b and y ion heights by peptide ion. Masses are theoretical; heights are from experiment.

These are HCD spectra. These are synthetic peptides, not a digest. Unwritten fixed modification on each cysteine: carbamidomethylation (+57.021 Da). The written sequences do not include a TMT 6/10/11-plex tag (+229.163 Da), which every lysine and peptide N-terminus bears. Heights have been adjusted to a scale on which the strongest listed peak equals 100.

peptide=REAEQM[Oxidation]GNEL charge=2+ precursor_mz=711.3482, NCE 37
132.102:16 (y(1)+)
261.145:13 (y(2)+)
386.271:24 (b(1)+)
422.230:58 (b(5)++)
495.747:24 (b(6)++)
515.314:22 (b(2)+)
524.258:18 (b(7)++)
581.280:100 (b(8)++)
586.351:20 (b(3)+)
645.801:87 (b(9)++)
715.394:60 (b(4)+)
843.452:42 (b(5)+)
1047.509:11 (b(7)+)
1161.552:7 (b(8)+)

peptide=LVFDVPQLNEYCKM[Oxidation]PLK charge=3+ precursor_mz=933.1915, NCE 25
343.254:30 (b(1)+)
376.276:22 (y(1)+)
442.323:33 (b(2)+)
545.857:5 (y(5)++)
586.413:30 (y(3)+)
589.391:12 (b(3)+)
625.872:5 (y(6)++)
704.418:75 (b(4)+)
707.404:27 (y(7)++)
733.448:10 (y(4)+)
771.925:6 (y(8)++)
803.486:65 (b(5)+)
885.488:4 (y(10)++)
900.539:6 (b(6)+)
998.044:98 (y(12)++)
1028.598:7 (b(7)+)
1033.063:21 (b(13)++)
1047.578:100 (y(13)++)
1105.092:18 (y(14)++)
1106.581:43 (b(14)++)
1141.682:6 (b(8)+)
1178.626:48 (y(15)++)
1211.649:22 (b(16)++)
1228.160:43 (y(16)++)
1250.736:4 (y(6)+)
1255.725:3 (b(9)+)
1384.767:7 (b(10)+)
1413.800:3 (y(7)+)

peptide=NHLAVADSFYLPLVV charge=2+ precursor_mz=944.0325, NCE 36
217.155:21 (y(2)+)
330.239:3 (y(3)+)
344.213:7 (b(1)+)
427.292:31 (y(4)+)
475.766:67 (b(7)++)
481.272:28 (b(2)+)
519.282:100 (b(8)++)
540.376:3 (y(5)+)
592.817:24 (b(9)++)
594.356:36 (b(3)+)
665.393:43 (b(4)+)
674.348:21 (b(10)++)
730.890:3 (b(11)++)
764.462:42 (b(5)+)
779.417:3 (b(12)++)
835.499:19 (b(6)+)
950.526:33 (b(7)+)
1037.558:16 (b(8)+)
1184.626:27 (b(9)+)
1347.689:31 (b(10)+)
1460.774:13 (b(11)+)

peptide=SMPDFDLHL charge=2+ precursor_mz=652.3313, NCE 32
269.161:61 (y(2)+)
317.202:5 (b(1)+)
382.245:16 (y(3)+)
448.243:21 (b(2)+)
586.784:18 (b(8)++)
644.340:6 (y(5)+)
660.322:28 (b(4)+)
807.391:4 (b(5)+)
856.420:2 (y(7)+)
922.418:100 (b(6)+)
1035.502:70 (b(7)+)

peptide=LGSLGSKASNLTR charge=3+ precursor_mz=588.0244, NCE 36
175.119:100 (y(1)+)
276.167:10 (y(2)+)
343.254:30 (b(1)+)
389.251:3 (y(3)+)
400.276:11 (b(2)+)
487.308:20 (b(3)+)
503.294:3 (y(4)+)
509.814:2 (y(7)++)
551.355:22 (b(7)++)
553.330:4 (y(8)++)
581.841:12 (y(9)++)
586.874:22 (b(8)++)
590.326:7 (y(5)+)
600.392:11 (b(4)+)
630.390:22 (b(9)++)
638.383:12 (y(10)++)
657.413:7 (b(5)+)
661.363:11 (y(6)+)
681.899:13 (y(11)++)
687.411:70 (b(10)++)
710.409:68 (y(12)++)
743.953:30 (b(11)++)
744.445:27 (b(6)+)
794.477:53 (b(12)++)
1162.674:5 (y(9)+)

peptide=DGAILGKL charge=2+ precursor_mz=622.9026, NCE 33
345.197:94 (b(1)+)
402.219:18 (b(2)+)
473.256:60 (b(3)+)
489.360:12 (y(2)+)
546.381:78 (y(3)+)
557.355:100 (b(7)++)
586.340:87 (b(4)+)
659.465:80 (y(4)+)
699.424:59 (b(5)+)
756.445:11 (b(6)+)
772.549:31 (y(5)+)
843.586:14 (y(6)+)
900.608:56 (y(7)+)

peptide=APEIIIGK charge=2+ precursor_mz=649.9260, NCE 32
301.207:100 (b(1)+)
376.276:9 (y(1)+)
398.260:2 (b(2)+)
433.297:42 (y(2)+)
499.826:6 (y(7)++)
527.303:21 (b(3)+)
546.381:39 (y(3)+)
640.387:22 (b(4)+)
659.465:28 (y(4)+)
753.471:22 (b(5)+)
772.549:16 (y(5)+)
866.555:14 (b(6)+)
901.592:5 (y(6)+)
923.576:4 (b(7)+)
998.645:100 (y(7)+)

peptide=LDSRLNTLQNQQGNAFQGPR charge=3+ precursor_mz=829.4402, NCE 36
175.119:11 (y(1)+)
272.172:9 (y(2)+)
329.193:24 (y(3)+)
343.254:13 (b(1)+)
351.211:11 (b(4)++)
407.753:1 (b(5)++)
457.252:13 (y(4)+)
458.281:72 (b(2)+)
464.774:6 (b(6)++)
515.298:13 (b(7)++)
545.313:3 (b(3)+)
571.840:16 (b(8)++)
604.320:15 (y(5)+)
635.869:31 (b(9)++)
675.357:15 (y(6)+)
692.891:25 (b(10)++)
701.414:15 (b(4)+)
756.920:24 (b(11)++)
789.400:11 (y(7)+)
814.498:2 (b(5)+)
820.950:22 (b(12)++)
846.422:57 (y(8)+)
849.460:8 (b(13)++)
906.482:30 (b(14)++)
942.000:21 (b(15)++)
971.504:2 (y(17)++)
974.480:38 (y(9)+)
1015.020:87 (y(18)++)
1015.534:100 (b(16)++)
1029.589:5 (b(7)+)
1072.533:11 (y(19)++)
1079.564:10 (b(17)++)
1102.539:21 (y(10)+)
1108.074:5 (b(18)++)
1142.673:7 (b(8)+)
1156.601:17 (b(19)++)
1216.582:31 (y(11)+)
1270.732:6 (b(9)+)
1344.640:16 (y(12)+)
1384.775:5 (b(10)+)
1457.724:7 (y(13)+)
1512.833:2 (b(11)+)
1558.772:3 (y(14)+)
1672.815:3 (y(15)+)
1785.899:1 (y(16)+)

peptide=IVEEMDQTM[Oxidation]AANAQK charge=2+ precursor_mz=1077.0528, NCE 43
343.254:100 (b(1)+)
376.276:60 (y(1)+)
442.323:46 (b(2)+)
504.334:23 (y(2)+)
571.365:45 (b(3)+)
575.371:20 (y(3)+)
689.414:12 (y(4)+)
700.408:38 (b(4)+)
760.451:8 (y(5)+)
946.475:33 (b(6)+)
1074.534:7 (b(7)+)
1175.582:3 (b(8)+)

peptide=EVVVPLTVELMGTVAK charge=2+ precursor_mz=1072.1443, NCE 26
447.313:8 (y(2)+)
458.281:8 (b(2)+)
557.350:25 (b(3)+)
656.418:100 (b(4)+)
704.450:8 (y(5)+)
1077.618:8 (y(8)+)
1487.870:92 (y(12)+)
1586.939:17 (y(13)+)
1686.007:8 (y(14)+)

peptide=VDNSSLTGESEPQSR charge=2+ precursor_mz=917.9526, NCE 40
175.119:30 (y(1)+)
262.151:8 (y(2)+)
329.239:24 (b(1)+)
390.210:3 (y(3)+)
444.266:58 (b(2)+)
487.262:100 (y(4)+)
558.308:17 (b(3)+)
616.305:6 (y(5)+)
645.341:16 (b(4)+)
703.337:23 (y(6)+)
732.373:30 (b(5)+)
832.380:3 (y(7)+)
845.457:18 (b(6)+)
889.401:10 (y(8)+)
946.504:9 (b(7)+)
990.449:10 (y(9)+)
1003.526:7 (b(8)+)
1103.533:6 (y(10)+)
1132.568:11 (b(9)+)
1190.565:8 (y(11)+)
1219.600:5 (b(10)+)
1277.597:6 (y(12)+)
1348.643:6 (b(11)+)
1391.640:19 (y(13)+)
1506.667:7 (y(14)+)